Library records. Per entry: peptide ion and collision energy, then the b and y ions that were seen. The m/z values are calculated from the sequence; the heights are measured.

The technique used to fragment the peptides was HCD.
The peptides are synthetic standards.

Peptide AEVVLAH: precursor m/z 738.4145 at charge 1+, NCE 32
156.077 96 y(1)
201.087 33 b(2)
227.114 74 y(2)
300.155 100 b(3)
340.198 46 y(3)
399.224 65 b(4)
439.266 14 y(4)
512.308 25 b(5)
538.335 16 y(5)
583.345 11 b(6)

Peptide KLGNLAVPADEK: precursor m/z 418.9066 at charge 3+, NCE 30
147.113 18 y(1)
276.155 38 y(2)
280.140 28 y(5)++
391.182 15 y(3)
413.251 13 b(4)
462.219 15 y(4)
526.335 49 b(5)
559.272 100 y(5)
597.372 52 b(6)
658.341 13 y(6)
696.440 4 b(7)

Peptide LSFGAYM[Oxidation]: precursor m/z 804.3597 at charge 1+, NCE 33
166.053 53 y(1)
201.123 4 b(2)
329.117 100 y(2)
400.154 10 y(3)
405.213 5 b(4)
457.175 8 y(4)
476.250 7 b(5)
604.244 11 y(5)
639.314 2 b(6)
691.276 2 y(6)